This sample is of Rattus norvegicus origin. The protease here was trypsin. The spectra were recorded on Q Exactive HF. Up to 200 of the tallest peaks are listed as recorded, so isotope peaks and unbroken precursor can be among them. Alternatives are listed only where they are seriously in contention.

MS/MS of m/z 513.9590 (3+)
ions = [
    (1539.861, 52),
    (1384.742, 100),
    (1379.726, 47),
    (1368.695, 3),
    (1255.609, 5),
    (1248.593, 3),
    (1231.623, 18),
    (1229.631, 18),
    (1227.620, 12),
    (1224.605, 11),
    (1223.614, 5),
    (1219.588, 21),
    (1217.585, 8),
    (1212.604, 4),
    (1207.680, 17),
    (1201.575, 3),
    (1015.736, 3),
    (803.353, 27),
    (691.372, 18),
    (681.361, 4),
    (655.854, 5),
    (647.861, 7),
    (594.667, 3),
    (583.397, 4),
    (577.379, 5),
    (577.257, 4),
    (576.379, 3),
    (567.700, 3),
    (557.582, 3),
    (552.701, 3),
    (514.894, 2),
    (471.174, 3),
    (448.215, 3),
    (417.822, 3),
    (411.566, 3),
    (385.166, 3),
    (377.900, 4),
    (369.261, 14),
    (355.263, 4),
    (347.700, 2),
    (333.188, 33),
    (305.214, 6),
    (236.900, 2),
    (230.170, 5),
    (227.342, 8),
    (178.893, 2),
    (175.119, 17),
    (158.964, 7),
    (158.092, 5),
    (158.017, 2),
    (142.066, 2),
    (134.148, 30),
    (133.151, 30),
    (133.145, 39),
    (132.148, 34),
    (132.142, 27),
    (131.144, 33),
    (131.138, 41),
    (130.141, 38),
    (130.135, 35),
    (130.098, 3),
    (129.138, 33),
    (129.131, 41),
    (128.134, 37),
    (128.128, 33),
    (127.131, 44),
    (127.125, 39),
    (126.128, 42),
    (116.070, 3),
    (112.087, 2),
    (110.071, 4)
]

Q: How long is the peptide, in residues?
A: The peptide is 8 residues long.

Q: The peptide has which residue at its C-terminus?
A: R, arginine.

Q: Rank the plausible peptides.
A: (tmtpro)-K(tmtpro)PEEDSAR
Confidence: 0.99
Other contenders: -

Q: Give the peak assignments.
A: [(112.09, "immonium R-NH3"), (126.13, "tag reporter"), (127.13, "tag reporter"), (127.13, "tag reporter"), (128.13, "tag reporter"), (128.13, "tag reporter"), (129.13, "tag reporter"), (129.14, "tag reporter"), (130.14, "tag reporter"), (130.14, "tag reporter"), (131.14, "tag reporter"), (131.14, "tag reporter"), (132.14, "tag reporter"), (132.15, "tag reporter"), (133.15, "tag reporter"), (133.15, "tag reporter"), (134.15, "tag reporter"), (158.09, "y1-NH3"), (175.12, "y1"), (305.21, "cleaved tag"), (333.19, "y3"), (369.26, "b1 2+"), (448.22, "y4"), (471.17, "internal PEED"), (577.26, "y5"), (647.86, "b6 2+"), (803.35, "y7"), (1207.68, "b5"), (1539.86, "precursor")]

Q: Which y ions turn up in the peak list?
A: y1, y3, y4, y5 and y7.

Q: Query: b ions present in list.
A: b1, b5 and b6.

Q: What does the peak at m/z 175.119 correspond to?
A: The ion at m/z 175.119 is y1, corresponding to the last residue (R), charge 1+.

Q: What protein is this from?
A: SH3 and multiple ankyrin repeat domains protein 3 (Shank3, Q9JLU4), residues 666 to 673; number of other genes with the same peptide: 1.